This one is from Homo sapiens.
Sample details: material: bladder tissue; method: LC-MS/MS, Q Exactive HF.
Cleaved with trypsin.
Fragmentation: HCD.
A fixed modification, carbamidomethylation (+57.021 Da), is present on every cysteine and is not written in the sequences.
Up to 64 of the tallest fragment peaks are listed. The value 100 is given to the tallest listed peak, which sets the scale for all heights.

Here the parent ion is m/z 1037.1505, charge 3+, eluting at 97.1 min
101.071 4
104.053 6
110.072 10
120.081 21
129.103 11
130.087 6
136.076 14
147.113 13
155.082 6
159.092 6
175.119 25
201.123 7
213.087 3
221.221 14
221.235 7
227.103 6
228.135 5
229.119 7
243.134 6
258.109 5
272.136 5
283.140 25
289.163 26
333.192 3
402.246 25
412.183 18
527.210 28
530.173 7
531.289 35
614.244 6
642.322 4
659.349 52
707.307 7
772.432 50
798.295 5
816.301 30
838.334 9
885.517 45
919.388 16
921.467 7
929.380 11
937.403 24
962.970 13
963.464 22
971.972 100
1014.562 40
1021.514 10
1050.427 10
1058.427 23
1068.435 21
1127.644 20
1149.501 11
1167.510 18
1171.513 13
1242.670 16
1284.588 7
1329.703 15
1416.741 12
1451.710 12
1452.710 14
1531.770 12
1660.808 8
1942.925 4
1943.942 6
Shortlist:
  VMSEM(ox)LTEMVPGQEDSSDLELLQELNR 55%
  VM(ox)SEMLTEMVPGQEDSSDLELLQELNR 40%
Taxon: Homo sapiens
Ion assignments (top candidate):
- 175.12: y1
- 289.16: y2
- 402.25: y3
- 531.29: y4
- 659.35: y5
- 772.43: y6
- 885.52: y7
- 1014.56: y8
- 1127.64: y9
- 1242.67: y10
- 1329.70: y11
- 1416.74: y12
- 1531.77: y13
- 1660.81: y14
- 1942.93: y17
- 971.97: y17++
- 1021.51: y18++
- 707.31: b6
- 937.40: b8
- 1068.44: b9
- 1167.51: b10
- 272.14: y2-NH3
- 642.32: y5-NH3
- 962.97: y17-H2O++
- 963.46: y17-NH3++
- 919.39: b8-H2O
- 1050.43: b9-H2O
- 1149.50: b10-H2O
- 155.08: int(PG)
- 201.12: int(DL-CO)
- 228.14: int(LN)
- 229.12: int(DL)
- 243.13: int(LE)
- 258.11: int(QE)
- 283.14: int(PGQ)
- 412.18: int(PGQE)
- 527.21: int(PGQED)
- 614.24: int(PGQEDS)
- 101.07: imm(Q)
- 104.05: imm(M)
- 1943.94: y17 iso1